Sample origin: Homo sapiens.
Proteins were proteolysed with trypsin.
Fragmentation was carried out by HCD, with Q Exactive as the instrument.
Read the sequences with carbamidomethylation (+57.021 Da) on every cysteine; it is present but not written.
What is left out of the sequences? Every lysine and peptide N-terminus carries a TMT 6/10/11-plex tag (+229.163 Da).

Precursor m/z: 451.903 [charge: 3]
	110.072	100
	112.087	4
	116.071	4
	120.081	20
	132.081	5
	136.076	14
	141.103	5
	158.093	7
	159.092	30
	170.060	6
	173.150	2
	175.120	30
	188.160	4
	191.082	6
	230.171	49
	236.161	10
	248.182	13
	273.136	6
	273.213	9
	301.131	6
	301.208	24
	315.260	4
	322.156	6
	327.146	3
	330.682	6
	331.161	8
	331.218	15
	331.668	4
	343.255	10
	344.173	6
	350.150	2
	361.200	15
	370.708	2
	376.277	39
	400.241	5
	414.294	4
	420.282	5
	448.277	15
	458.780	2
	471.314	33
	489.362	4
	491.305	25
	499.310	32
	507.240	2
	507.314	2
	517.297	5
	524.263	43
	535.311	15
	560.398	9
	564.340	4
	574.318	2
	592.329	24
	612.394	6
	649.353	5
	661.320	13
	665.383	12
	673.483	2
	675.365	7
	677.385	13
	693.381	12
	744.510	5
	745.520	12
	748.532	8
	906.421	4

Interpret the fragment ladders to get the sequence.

Taking the precursor at m/z 451.903 with its charge of 3+, we get a neutral mass of 1352.687 Da.

Stepping through the y ions from the C-terminus, beginning from water plus a proton (19.018):
y1 175.120: +156.102 = R
y2 361.200: +186.080 = W
y3 524.263: +163.063 = Y
y4 661.320: +137.057 = H
y ion 906.421: +245.101 = tentatively M + N, order unknown
End of the y ladder to MH+: 447.27 = tentatively A + F, after taking off the terminal +229.16, order unknown

b ions read from the N-terminal end; the starting point is a proton (1.007):
b1 301.208: +300.201 = A with the terminal +229.16
b2 448.277: +147.069 = F
b3 535.311: +87.034 = S
b4 592.329: +57.018 = G
b5 693.381: +101.052 = T

The peptide AFSGTHYWR is the match, with a theoretical mass of 1352.683 Da.

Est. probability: 99%
Assignments: {"immonium H": 110.072, "immonium R-NH3": 112.087, "immonium F": 120.081, "immonium Y": 136.076, "y1-NH3": 158.093, "immonium W": 159.092, "y1": 175.120, "tag ion": 230.171, "internal HY-CO": 273.136, "a1": 273.213, "internal HY": 301.131, "b1": 301.208, "internal YW-CO": 322.156, "y4++": 331.161, "y2-NH3": 344.173, "internal YW": 350.150, "y2": 361.200, "a2": 420.282, "b2": 448.277, "y3-NH3": 507.240, "a3": 507.314, "b3-H2O": 517.297, "y3": 524.263, "b3": 535.311, "a4": 564.340, "b4-H2O": 574.318, "b4": 592.329, "y4": 661.320, "a5": 665.383, "b5-H2O": 675.365, "b5": 693.381, "y7": 906.421}